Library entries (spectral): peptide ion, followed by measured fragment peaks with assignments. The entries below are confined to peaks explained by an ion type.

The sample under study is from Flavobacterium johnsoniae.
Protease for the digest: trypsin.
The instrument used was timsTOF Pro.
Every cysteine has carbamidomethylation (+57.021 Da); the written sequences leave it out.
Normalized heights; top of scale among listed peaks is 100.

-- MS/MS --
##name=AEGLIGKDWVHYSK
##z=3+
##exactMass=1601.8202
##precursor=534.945
1) 343.20: I = 5.0 (a(4))
2) 371.19: I = 4.8 (b(4))
3) 397.21: I = 8.7 (y(3))
4) 400.20: I = 4.3 (internal VHY)
5) 466.27: I = 2.8 (b(5)-18)
6) 468.26: I = 5.5 (y(12)(3+))
7) 516.26: I = 3.4 (y(4)-18)
8) 529.27: I = 2.5 (precursor-17(3+))
9) 531.77: I = 7.2 (y(8)(2+))
10) 616.30: I = 2.6 (y(5)-17)
11) 633.34: I = 6.4 (y(5))
12) 673.37: I = 16.2 (y(11)(2+))
13) 685.35: I = 2.9 (b(12)(2+))
14) 784.42: I = 5.3 (b(8))
15) 819.42: I = 7.5 (y(6))
16) 934.45: I = 30.3 (y(7))
17) 1062.53: I = 6.5 (y(8))
18) 1119.56: I = 54.3 (y(9))
19) 1232.66: I = 43.7 (y(10))
20) 1402.76: I = 100.0 (y(12))
21) 1531.79: I = 9.9 (y(13))
Confidence: almost certain